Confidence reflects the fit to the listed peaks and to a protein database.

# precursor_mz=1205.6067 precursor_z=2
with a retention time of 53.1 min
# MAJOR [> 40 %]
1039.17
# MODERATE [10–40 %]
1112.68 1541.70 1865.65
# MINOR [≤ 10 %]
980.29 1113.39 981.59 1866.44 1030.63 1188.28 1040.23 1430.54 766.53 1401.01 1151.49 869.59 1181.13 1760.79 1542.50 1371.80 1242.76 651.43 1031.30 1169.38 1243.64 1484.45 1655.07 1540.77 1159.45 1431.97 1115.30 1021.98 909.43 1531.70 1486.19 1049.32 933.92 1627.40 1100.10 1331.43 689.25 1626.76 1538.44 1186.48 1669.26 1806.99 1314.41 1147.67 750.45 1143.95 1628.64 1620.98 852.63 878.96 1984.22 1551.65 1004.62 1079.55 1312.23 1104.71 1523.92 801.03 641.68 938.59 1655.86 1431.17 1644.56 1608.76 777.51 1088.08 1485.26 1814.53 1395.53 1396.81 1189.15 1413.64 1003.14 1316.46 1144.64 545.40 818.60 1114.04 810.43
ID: DAFPNPNLGLEYVTLDELYAR
Match probability: 0.99
PTMs: none | Calculated monoisotopic mass: 2409.1852 Da | Explained intensity: 56% | Backbone bonds with an ion: 11 of 20 | Protein: D-lactate dehydrogenase (ldhA, A0A136WBX3) | Protein positions: 174-194 | Precursor neutral mass: 2409.199 Da | Cleavage: one end was not made by the enzyme
Peaks accounted for: 1039.17 [y18^2+], 1112.68 [y19^2+], 1541.70 [y13], 1865.65 [y16], 980.29 [y8], 766.53 [y6], 1151.49 [b11-NH3], 869.59 [b8], 1542.50 [y13 iso1], 1371.80 [y11], 1242.76 [y10], 651.43 [y5], 1243.64 [y10 iso1], 1655.07 [y14], 909.43 [b9-NH3], 1531.70 [b14], 1626.76 [b15-H2O]

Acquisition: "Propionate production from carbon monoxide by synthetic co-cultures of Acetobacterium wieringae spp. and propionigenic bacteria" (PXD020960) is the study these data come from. The study covers Acetobacterium wieringae and Anaerotignum neopropionicum DSM 3847. The sample: strain: Acetobacterium wieringae strain JM + Anaerotignum neopropionicum DSM 3847; material: cell pellet; treatment: carbon monoxide with 20 mM acetate; medium: basal medium with 1 mM formate, 0.1 g/L yeast extract, 20 mM acetate, CO/N2/CO2 (50:30:20) headspace; time: day 15; extract: SDS lysate, in-gel trypsin digest; fraction: gel slice 3. The proteins underwent trypsin digestion. Fragmentation by CID; spectra measured on LTQ Orbitrap. Fragment tolerance: 0.5 m/z.